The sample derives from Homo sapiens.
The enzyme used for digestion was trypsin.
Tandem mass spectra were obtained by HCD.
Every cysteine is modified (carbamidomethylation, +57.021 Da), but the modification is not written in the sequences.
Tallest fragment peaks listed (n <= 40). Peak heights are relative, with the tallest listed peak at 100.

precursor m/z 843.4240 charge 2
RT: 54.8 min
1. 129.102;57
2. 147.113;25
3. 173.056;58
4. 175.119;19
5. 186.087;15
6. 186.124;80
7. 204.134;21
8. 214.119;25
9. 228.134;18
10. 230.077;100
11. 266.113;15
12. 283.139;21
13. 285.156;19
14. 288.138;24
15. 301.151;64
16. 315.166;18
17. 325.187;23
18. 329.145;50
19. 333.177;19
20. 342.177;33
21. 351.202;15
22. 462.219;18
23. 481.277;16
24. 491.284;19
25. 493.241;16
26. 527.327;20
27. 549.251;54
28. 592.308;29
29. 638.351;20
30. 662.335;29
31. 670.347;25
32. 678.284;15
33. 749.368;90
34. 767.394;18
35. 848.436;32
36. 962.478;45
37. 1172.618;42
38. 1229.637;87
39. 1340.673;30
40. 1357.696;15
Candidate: (+43.01)-EGVQGPLNVSLSEEGK
Confidence: 0.99
Molecular formula: C70H116N20O28
Monoisotopic mass: 1684.8268 Da
Bond coverage: 14 of 15
Protein match: Nucleoprotein TPR (TPR, P12270)
Species: Homo sapiens
Precursor neutral mass: 1684.833 Da
Peaks accounted for:
y1-H2O 129.102
y1 147.113
b1 173.056
int QG 186.087
y2-H2O 186.124
y2 204.134
int NV 214.119
int VQ 228.134
b2 230.077
int QGP 283.139
int GVQ 285.156
a3 301.151
y3-H2O 315.166
int PLN 325.187
b3 329.145
y3 333.177
int GVQG 342.177
y4 462.219
y5 549.251
y6 662.335
y13-H2O(2+) 670.347
y7 749.368
y8 848.436
y9 962.478
y11 1172.618
y12 1229.637
y13-NH3 1340.673
y13 1357.696